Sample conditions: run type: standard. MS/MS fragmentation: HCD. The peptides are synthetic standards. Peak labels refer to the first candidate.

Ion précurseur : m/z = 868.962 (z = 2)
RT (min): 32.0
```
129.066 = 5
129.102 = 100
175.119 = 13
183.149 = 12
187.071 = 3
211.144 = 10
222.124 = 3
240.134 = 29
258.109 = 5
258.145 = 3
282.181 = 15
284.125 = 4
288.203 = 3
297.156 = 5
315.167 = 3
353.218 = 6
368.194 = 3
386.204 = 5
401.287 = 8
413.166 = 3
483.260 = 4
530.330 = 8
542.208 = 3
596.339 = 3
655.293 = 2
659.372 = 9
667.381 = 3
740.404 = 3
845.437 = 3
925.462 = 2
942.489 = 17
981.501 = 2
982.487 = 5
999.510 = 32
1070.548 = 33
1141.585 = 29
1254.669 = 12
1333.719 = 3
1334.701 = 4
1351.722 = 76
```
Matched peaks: y1+ (175.119), y2+ (288.203), y3+ (401.287), y4+ (530.330), y5+ (659.372), y7+ (845.437), y8+ (942.489), y9+ (999.510), y10+ (1070.548), y11+ (1141.585), y12+ (1254.669), y13+ (1351.722), b2+ (129.066), b3+ (258.109), b4+ (386.204), b5+ (483.260), b6+ (596.339), b7+ (667.381), y8-NH3+ (925.462), y9-H2O+ (981.501), y9-NH3+ (982.487), y13-H2O+ (1333.719), y13-NH3+ (1334.701), b4-H2O+ (368.194), int. PL-CO (183.149), int. GE (187.071), int. PL (211.144), int. EK-H2O (240.134), int. EK (258.145), int. PLA (282.181), int. PGE (284.125), int. AAGP (297.156), int. GEK (315.167), int. PLAA (353.218), int. PGEE (413.166), int. PGEEE (542.208), int. PGEEEL (655.293)
Likeliest peptide: AGEKPLAAGPGEEELLR
Chance of being right: 0.99
Molecular formula: C75H125N21O26
Monoisotopic mass: 1735.9105 Da
Matched intensity: 79%
Bond coverage: 14 of 16